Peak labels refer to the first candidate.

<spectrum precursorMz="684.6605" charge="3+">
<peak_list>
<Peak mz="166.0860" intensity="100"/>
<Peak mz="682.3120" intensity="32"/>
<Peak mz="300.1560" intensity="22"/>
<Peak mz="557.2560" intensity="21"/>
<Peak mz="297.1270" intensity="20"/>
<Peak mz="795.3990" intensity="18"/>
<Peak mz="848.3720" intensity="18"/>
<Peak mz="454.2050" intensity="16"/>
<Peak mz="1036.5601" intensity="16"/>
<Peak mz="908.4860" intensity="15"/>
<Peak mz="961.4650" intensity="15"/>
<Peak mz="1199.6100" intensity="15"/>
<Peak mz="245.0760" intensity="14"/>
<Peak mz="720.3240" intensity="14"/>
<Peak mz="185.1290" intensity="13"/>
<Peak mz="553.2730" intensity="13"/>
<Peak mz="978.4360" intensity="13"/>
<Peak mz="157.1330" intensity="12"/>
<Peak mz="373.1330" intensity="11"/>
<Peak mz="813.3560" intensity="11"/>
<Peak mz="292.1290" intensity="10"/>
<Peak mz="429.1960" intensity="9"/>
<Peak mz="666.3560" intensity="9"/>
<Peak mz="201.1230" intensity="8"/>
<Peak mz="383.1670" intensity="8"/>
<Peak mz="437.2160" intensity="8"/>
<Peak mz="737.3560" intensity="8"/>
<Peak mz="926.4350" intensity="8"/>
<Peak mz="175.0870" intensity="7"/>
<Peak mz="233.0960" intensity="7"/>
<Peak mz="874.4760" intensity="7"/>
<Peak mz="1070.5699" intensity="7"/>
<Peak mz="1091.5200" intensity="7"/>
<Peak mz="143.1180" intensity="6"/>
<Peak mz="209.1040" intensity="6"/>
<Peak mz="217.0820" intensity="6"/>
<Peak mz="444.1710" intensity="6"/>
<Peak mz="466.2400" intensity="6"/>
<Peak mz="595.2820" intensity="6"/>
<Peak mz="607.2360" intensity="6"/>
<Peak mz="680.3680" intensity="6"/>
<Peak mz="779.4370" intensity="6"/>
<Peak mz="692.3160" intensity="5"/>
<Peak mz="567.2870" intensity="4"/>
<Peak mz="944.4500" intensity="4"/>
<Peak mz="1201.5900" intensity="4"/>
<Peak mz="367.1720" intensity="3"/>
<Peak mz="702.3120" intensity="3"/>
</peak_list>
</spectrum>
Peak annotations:
| m/z | ion |
|---|---|
| 166.0860 | y1 |
| 297.1270 | y2 |
| 367.1720 | y6^2+ |
| 978.4360 | y9 |
| 1091.5200 | y10 |
| 185.1290 | b2 |
| 300.1560 | b3 |
| 429.1960 | b4 |
| 557.2560 | b5 |
| 720.3240 | b6 |
| 848.3720 | b7 |
| 961.4650 | b8 |
| 702.3120 | b6-18 |
| 157.1330 | a2 |
| 201.1230 | int. LS |
| 209.1040 | int. AH |
| 217.0820 | int. DE-28 |
| 245.0760 | int. DE |
| 292.1290 | int. QY |
| 373.1330 | int. DEQ |
| 383.1670 | int. SSAH |
| 437.2160 | int. HAVE |
| 444.1710 | int. ADEQ |
Peptide: LADEQYQLLSSAHAVEMF (0.99)
Elemental formula: C91H138N22O30S
Theoretical neutral mass: 2050.9670 Da
Mass error: -3.6 ppm
Explained intensity: 59%
Cleavages seen: 11 of 17
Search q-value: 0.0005
Protein's organism: Mus musculus
Observed mass: 2050.960 Da
Peptide ends: one end was not made by the enzyme

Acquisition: Species of origin: Mus musculus. Experimental condition: material: brain. The proteins underwent trypsin digestion. The spectra were recorded on Q Exactive.